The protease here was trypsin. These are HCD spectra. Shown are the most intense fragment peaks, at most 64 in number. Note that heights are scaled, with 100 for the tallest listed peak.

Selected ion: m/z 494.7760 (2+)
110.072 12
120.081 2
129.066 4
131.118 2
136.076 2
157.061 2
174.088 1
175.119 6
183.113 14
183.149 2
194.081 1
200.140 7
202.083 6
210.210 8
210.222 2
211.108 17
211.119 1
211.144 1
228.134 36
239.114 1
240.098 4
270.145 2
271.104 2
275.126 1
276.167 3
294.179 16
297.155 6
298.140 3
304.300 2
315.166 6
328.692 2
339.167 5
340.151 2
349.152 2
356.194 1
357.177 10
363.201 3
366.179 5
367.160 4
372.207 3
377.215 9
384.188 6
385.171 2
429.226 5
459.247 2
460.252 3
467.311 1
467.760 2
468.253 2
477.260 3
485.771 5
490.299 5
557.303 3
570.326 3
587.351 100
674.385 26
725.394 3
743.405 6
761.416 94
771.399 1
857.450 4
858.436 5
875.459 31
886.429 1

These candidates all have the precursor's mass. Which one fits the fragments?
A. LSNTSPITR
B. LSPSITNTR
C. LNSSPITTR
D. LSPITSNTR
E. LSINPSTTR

The answer is C, LNSSPITTR.

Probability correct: 0.99
Peaks accounted for: y1 175.119, y2 276.167, y3 377.215, y4 490.299, y5 587.351, y5++ 294.179, y6 674.385, y7 761.416, y8 875.459, b2 228.134, b3 315.166, y5-NH3 570.326, y6-H2O++ 328.692, y7-H2O 743.405, y7-H2O++ 372.207, y8-H2O 857.450, y8-NH3 858.436, y8-H2O++ 429.226, b2-NH3 211.108, b3-H2O 297.155, b3-NH3 298.140, b4-H2O 384.188, b4-NH3 385.171, a2 200.140, prec-H2O++ 485.771, NS-CO internal 174.088, PI-CO internal 183.149, NS internal 202.083, PI internal 211.144